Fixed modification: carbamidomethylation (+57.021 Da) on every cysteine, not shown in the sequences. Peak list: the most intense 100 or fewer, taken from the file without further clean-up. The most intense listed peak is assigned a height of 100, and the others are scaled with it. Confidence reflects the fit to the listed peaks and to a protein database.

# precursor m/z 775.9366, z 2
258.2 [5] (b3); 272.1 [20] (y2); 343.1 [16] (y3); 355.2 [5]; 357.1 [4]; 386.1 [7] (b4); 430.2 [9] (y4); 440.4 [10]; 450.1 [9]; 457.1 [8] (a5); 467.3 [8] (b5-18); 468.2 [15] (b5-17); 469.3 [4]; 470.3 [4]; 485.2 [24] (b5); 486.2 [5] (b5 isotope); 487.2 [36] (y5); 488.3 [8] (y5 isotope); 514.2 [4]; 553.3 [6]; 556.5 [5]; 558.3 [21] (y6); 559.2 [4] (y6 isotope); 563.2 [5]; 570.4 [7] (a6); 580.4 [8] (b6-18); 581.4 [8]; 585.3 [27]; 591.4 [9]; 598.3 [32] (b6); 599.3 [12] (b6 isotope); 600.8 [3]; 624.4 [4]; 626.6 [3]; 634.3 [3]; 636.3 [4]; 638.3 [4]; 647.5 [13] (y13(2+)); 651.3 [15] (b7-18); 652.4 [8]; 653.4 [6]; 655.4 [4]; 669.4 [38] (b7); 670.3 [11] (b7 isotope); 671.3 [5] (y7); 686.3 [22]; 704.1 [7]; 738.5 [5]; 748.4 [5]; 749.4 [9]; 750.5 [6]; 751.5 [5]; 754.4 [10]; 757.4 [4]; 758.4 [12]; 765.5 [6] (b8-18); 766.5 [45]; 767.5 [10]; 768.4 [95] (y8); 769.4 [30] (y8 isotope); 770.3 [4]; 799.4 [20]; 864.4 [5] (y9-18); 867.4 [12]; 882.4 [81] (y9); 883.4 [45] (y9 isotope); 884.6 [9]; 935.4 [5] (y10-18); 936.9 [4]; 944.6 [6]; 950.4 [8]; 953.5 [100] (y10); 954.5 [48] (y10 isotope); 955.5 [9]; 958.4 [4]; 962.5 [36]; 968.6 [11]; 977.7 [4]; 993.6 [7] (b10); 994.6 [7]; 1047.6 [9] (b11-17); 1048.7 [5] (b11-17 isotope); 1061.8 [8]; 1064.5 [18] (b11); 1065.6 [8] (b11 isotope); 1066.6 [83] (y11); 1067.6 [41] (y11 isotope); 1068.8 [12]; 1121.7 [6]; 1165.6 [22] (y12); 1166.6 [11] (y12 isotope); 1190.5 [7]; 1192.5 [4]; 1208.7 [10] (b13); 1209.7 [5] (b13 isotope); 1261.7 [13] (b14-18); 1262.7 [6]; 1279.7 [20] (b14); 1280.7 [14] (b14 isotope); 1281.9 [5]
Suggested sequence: SGLQVIANPLAGSAPR
Match confidence: 99%
PTMs: none; Molecular formula: C67H115N21O21; Calculated monoisotopic mass: 1549.8576 Da; Error: +0.6 ppm; Intensity explained: 69%; Cleavages seen: 12 of 15; Source protein: isochorismate synthase (HNR31_002822, A0A7V9Z8J2); Position in protein: 215-230; Species: Thermaerobacillus caldiproteolyticus; Measured neutral mass: 1549.859 Da

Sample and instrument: Origin (species): Thermaerobacillus caldiproteolyticus. The sample: strain: 1A02591; material: culture supernatant (secretome); medium: casein medium (0.3% casein, 0.2% yeast extract, artificial seawater, pH 7.5); time: 12 h growth at 55°C; extract: TCA/acetone precipitated proteins, trypsin digest; genome: JAEILW000000000. Protein digestion was performed with trypsin. Data were collected with CID fragmentation on LTQ Orbitrap Elite. Fragments were measured at unit resolution, so match them within 0.5 m/z.